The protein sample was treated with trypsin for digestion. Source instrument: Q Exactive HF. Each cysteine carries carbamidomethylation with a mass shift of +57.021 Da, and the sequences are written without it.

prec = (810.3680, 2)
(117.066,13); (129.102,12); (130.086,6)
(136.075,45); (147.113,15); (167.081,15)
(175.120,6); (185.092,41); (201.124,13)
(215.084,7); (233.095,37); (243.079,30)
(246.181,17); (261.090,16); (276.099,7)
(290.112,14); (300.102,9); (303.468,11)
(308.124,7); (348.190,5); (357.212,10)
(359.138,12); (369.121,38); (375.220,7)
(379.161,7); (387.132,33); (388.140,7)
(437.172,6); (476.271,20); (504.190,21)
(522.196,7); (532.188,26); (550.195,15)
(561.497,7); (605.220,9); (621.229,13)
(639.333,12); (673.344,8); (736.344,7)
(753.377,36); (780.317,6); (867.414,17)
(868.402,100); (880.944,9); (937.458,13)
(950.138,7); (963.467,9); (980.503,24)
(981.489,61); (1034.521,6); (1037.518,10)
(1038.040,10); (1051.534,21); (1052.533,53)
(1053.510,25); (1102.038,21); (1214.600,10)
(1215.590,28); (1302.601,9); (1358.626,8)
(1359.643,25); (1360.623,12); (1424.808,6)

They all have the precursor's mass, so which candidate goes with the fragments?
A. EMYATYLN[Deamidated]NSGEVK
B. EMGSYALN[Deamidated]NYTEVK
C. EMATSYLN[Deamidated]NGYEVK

Final answer: B, EMGSYALN[Deamidated]NYTEVK.

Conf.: confident, 98%
Marked peaks:
y1-H2O+	129.102
y1-NH3+	130.086
imm. Y	136.075
y1+	147.113
a2+	233.095
b2-H2O+	243.079
y2+	246.181
b2+	261.090
internal MGS	276.099
internal GSY-H2O	290.112
b3-H2O+	300.102
internal GSY	308.124
internal YAL	348.190
y3-H2O+	357.212
y3+	375.220
internal NYT	379.161
b4-H2O+	387.132
y4+	476.271
b5-H2O+	550.195
b6-H2O+	621.229
y5+	639.333
y6-NH3+	736.344
y6+	753.377
y7+	868.402
y8-H2O+	963.467
y8+	981.489
y9-H2O+	1034.521
y9+	1052.533
y10+	1215.590
y12+	1359.643